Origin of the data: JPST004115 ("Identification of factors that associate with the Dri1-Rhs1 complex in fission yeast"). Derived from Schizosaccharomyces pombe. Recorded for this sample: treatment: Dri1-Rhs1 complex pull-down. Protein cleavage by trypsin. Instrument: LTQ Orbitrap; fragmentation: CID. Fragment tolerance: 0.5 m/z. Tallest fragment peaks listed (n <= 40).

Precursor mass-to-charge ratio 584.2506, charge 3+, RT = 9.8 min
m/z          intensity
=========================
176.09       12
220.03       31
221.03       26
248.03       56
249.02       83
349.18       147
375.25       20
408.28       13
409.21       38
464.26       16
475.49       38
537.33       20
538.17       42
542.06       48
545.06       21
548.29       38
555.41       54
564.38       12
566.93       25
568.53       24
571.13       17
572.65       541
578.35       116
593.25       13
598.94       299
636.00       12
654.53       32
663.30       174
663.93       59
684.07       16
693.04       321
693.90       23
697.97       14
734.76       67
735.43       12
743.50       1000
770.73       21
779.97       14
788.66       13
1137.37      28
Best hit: QHC[Carbamidomethyl]ESC[Carbamidomethyl]SIREDSSR (prob. 99%)
Calculated monoisotopic mass: 1749.7159 Da | Error: +8.0 ppm | Backbone bonds with an ion: 6 of 13 | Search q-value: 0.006 | Source protein: RNA-binding protein involved in heterochromatin assembly dri1 (dri1, O13801) | Location: 49-62 | Neutral mass: 1749.730 Da
Matched peaks: 349.18 [y3], 593.25 [y5], 475.49 [y8 2+], 598.94 [y10 2+], 663.30 [y11 2+], 743.50 [y12 2+], 654.53 [y11-H2O 2+], 248.03 [b2-H2O], 249.02 [b2-NH3], 409.21 [b3-NH3], 537.33 [b4-H2O], 538.17 [b4-NH3], 693.04 [b11-H2O 2+], 578.35 [p-H2O 3+]